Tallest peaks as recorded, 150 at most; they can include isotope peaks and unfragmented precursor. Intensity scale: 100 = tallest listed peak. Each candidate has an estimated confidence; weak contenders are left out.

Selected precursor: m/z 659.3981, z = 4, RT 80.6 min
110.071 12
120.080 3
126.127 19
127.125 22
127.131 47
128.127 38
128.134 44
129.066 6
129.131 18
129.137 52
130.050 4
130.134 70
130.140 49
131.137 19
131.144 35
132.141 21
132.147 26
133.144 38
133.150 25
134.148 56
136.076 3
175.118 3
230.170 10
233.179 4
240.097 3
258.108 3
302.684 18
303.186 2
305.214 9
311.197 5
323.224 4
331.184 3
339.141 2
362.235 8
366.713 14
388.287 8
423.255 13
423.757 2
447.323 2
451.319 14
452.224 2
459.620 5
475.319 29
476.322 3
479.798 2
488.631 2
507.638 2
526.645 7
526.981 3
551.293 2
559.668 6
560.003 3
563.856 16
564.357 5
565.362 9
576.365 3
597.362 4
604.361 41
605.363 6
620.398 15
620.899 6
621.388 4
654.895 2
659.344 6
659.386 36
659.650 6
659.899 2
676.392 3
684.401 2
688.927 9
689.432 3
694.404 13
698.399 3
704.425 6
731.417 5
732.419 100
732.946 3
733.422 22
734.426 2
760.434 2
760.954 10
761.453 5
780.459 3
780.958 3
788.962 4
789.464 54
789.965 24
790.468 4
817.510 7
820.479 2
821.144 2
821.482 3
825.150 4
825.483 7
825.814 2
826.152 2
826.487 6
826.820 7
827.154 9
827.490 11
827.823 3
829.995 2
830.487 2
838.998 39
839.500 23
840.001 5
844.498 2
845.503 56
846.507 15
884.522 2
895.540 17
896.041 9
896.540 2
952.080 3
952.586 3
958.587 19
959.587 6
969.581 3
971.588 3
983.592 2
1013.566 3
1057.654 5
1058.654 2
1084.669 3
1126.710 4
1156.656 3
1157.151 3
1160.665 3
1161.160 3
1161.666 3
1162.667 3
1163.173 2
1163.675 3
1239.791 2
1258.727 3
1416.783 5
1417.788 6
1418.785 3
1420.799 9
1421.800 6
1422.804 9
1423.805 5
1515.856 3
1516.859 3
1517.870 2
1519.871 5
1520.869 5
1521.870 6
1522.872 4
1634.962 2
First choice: (tmtpro)-GLEQLLVGGSHLK(tmtpro)ENK(tmtpro)
Chance of being right: 0.99
PTMs: a TMTpro tag on the N-terminus, a TMTpro tag on K13 and a TMTpro tag on K16; Mass error: -2.0 ppm; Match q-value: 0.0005; From protein: Collagen alpha-1(VI) chain (COL6A1, P12109); Residues: 136-151; Species: Homo sapiens; Neutral mass: 2633.563 Da
Fragment matches: 110.071 H immonium | 126.127 reporter ion | 127.125 reporter ion | 127.131 reporter ion | 128.127 reporter ion | 128.134 reporter ion | 129.131 reporter ion | 129.137 reporter ion | 130.134 reporter ion | 130.140 reporter ion | 131.137 reporter ion | 131.144 reporter ion | 132.141 reporter ion | 132.147 reporter ion | 133.144 reporter ion | 133.150 reporter ion | 134.148 reporter ion | 240.097 internal-EQ-H2O | 258.108 internal-EQ | 305.214 tag ion | 339.141 internal-GGSH | 362.235 b1 | 447.323 a2 | 451.319 y1 | 459.620 y6+++ | 475.319 b2 | 476.322 b2 isotope | 488.631 y7+++ | 507.638 y8+++ | 526.645 y9+++ | 526.981 y9+++ isotope | 559.668 y10+++ | 560.003 y10+++ isotope | 563.856 y4++ | 564.357 y4++ isotope | 565.362 y2 | 576.365 a3 | 597.362 y11+++ | 604.361 b3 | 605.363 b3 isotope | 620.398 y5++ | 620.899 y5++ isotope | 654.895 precursor-H2O++++ | 676.392 y3-H2O | 688.927 y6++ | 689.432 y6++ isotope | 694.404 y3 | 698.399 b11++ | 704.425 a4 | 732.419 b4 | 733.422 b4 isotope | 734.426 b4 2nd isotope | 760.954 y8++ | 761.453 y8++ isotope | 780.459 y9-H2O++ | 780.958 y9-NH3++ | 789.464 y9++ | 789.965 y9++ isotope | 790.468 y9++ 2nd isotope | 817.510 a5 | 829.995 y10-H2O++ | 838.998 y10++ | 839.500 y10++ isotope | 840.001 y10++ 2nd isotope | 845.503 b5 | 846.507 b5 isotope | 895.540 y11++ | 896.041 y11++ isotope | 896.540 y11++ 2nd isotope | 952.080 y12++ | 952.586 y12++ isotope | 958.587 b6 | 959.587 b6 isotope | 1057.654 b7 | 1058.654 b7 isotope | 1126.710 y4 | 1239.791 y5 | 1258.727 b10

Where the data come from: Biological source: Homo sapiens. The digesting enzyme was trypsin. The spectra come from Orbitrap Exploris 480, and fragmentation was by HCD.